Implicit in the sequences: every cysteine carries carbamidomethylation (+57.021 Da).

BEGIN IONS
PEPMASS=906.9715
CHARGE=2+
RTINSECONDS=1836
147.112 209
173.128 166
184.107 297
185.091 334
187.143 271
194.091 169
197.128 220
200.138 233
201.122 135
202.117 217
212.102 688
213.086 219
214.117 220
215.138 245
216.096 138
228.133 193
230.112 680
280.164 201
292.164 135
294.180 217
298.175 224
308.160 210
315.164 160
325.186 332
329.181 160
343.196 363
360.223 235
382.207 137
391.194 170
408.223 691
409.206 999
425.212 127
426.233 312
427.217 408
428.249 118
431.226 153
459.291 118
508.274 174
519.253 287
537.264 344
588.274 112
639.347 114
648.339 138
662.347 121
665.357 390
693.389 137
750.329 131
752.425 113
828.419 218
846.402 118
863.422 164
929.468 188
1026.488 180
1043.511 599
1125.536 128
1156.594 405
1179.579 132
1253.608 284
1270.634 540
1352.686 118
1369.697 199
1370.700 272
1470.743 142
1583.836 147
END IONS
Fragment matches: {"147.112": "y1", "173.128": "internal TV-CO", "187.143": "internal TL-CO", "197.128": "internal TL-H2O", "200.138": "internal NI-CO", "201.122": "internal TV", "202.117": "a2", "212.102": "b2-H2O", "213.086": "b2-NH3", "214.117": "internal VN", "215.138": "internal TL", "216.096": "internal NT", "228.133": "internal NI", "230.112": "b2", "292.164": "internal YK", "294.180": "y2", "315.164": "internal TVN", "325.186": "b3-H2O", "329.181": "internal INT", "343.196": "b3", "391.194": "y3-NH3", "408.223": "y3", "426.233": "b4-H2O", "427.217": "b4-NH3", "428.249": "internal LTVN", "519.253": "y4-H2O", "537.264": "y4", "639.347": "b6-H2O", "665.357": "y5", "752.425": "b7-H2O", "828.419": "y6", "929.468": "y7", "1026.488": "y8-NH3", "1043.511": "y8", "1156.594": "y9", "1253.608": "y10-NH3", "1270.634": "y10", "1352.686": "y11-NH3", "1369.697": "y11", "1370.700": "y11 13C", "1470.743": "y12", "1583.836": "y13"}
Likeliest peptide: QTLTVNINTYKENFK (very strong, 99%)
Modifications: none
Elemental formula: C81H129N21O26
Theoretical neutral mass: 1811.9418 Da
Cleavages seen: 13 of 14
Protein: Peptidase family M16 domain protein (Fjoh_2253, A5FHP1)
Location: 572-586
Organism: Flavobacterium johnsoniae
Stretches of unproven order: Q1-T2

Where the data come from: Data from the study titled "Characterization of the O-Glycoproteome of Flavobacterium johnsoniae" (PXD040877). The sample was prepared from Flavobacterium johnsoniae UW101. Conditions of this sample: strain: UW101; material: soluble fraction; extract: SDS-PAGE gel bands, trypsin digest. The proteins had been digested by trypsin. Mass spectrometer: Orbitrap Fusion Lumos.